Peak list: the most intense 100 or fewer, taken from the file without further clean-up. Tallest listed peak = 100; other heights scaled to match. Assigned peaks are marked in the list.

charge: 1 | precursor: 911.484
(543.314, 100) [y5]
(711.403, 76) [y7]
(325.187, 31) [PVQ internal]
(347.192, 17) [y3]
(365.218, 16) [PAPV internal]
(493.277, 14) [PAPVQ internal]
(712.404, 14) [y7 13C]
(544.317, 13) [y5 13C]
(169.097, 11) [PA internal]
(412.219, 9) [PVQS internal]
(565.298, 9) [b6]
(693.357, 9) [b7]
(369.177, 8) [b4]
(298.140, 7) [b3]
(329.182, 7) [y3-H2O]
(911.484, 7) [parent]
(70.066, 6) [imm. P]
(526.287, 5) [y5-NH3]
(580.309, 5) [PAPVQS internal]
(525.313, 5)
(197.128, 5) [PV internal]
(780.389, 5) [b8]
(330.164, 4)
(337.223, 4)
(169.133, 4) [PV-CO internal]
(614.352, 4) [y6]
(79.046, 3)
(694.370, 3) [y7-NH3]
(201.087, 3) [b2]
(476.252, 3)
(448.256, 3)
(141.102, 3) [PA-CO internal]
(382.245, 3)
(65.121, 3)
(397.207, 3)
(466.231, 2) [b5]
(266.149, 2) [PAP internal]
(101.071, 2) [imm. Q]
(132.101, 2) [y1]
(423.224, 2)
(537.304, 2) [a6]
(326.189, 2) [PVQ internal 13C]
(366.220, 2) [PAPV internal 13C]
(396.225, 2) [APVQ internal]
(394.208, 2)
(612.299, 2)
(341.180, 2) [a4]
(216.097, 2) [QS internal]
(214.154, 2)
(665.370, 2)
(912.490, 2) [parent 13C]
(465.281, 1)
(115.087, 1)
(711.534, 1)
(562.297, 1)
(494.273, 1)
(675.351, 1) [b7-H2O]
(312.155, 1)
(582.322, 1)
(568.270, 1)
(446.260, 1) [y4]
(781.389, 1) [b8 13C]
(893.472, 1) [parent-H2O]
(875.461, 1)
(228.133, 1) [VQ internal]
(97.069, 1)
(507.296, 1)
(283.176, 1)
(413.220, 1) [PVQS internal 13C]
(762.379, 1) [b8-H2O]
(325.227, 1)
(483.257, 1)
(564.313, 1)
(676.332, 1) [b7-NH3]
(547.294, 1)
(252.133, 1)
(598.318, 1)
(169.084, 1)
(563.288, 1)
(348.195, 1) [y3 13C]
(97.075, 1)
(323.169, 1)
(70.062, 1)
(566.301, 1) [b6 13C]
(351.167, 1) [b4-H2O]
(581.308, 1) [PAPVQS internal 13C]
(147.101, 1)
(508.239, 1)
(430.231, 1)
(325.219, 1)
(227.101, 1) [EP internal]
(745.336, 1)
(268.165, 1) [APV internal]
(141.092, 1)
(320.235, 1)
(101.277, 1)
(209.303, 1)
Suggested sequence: AEPAPVQSL
Reliability: 0.99
Molecular formula: C40H66N10O14
Matched intensity: 88%
Backbone bonds with an ion: 7 of 8
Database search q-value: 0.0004
Protein: Glycoprotein endo-alpha-1,2-mannosidase-like protein (MANEAL, Q5VSG8)
Protein positions: 91-99
Protein's organism: Homo sapiens
Stretches of unproven order: A1-E2

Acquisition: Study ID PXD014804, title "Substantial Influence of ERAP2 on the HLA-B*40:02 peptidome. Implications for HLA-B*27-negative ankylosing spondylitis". The sample material stems from Homo sapiens. Conditions of this sample: strain: HMy2.C1R transfected with HLA-B*40:02; material: B lymphoblastoid cells; extract: HLA class I-bound peptides (W6/32 immunoaffinity, acid elution). Prep note: protease digestion skipped. The measurements used Q Exactive as the mass spectrometer and HCD for fragmentation.